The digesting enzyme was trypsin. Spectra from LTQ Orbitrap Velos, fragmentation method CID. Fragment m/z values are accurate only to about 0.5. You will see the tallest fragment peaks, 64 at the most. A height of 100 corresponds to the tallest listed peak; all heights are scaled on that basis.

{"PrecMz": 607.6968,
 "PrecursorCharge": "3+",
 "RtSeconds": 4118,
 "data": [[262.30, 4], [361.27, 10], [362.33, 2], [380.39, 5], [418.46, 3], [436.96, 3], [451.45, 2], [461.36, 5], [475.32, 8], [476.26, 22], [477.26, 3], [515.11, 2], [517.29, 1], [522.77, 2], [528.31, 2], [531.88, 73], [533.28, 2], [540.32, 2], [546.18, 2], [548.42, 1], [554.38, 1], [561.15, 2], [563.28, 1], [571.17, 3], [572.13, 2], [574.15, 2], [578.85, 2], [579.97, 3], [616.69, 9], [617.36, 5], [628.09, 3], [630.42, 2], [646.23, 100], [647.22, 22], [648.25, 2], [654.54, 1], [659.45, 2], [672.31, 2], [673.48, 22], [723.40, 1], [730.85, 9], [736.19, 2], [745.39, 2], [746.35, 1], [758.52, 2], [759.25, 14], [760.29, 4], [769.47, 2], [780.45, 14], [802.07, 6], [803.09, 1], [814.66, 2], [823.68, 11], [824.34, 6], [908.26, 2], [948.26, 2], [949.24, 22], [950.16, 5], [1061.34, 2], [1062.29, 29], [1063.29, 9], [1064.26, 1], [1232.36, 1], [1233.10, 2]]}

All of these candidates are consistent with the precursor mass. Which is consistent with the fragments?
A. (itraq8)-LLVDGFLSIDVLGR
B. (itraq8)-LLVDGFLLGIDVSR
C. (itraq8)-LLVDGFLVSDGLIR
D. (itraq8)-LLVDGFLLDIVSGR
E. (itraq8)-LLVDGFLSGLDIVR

It's B: (itraq8)-LLVDGFLLGIDVSR. A count of matched b and y ions gives 12 for A, 15 for B, 11 for C, 11 for D and 12 for E.

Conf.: firm, 99%
Annotation:
361.27 → y3
362.33 → y3 M+1
380.39 → y7^2
436.96 → y8^2
475.32 → b6^2
476.26 → y4
477.26 → y4 M+1
531.88 → b7^2
571.17 → y5-18
616.69 → b9^2
628.09 → y6-18
630.42 → b3
646.23 → y6
647.22 → y6 M+1
673.48 → b10^2
730.85 → b11^2
759.25 → y7
760.29 → y7 M+1
780.45 → b12^2
823.68 → b13^2
949.24 → b6
950.16 → b6 M+1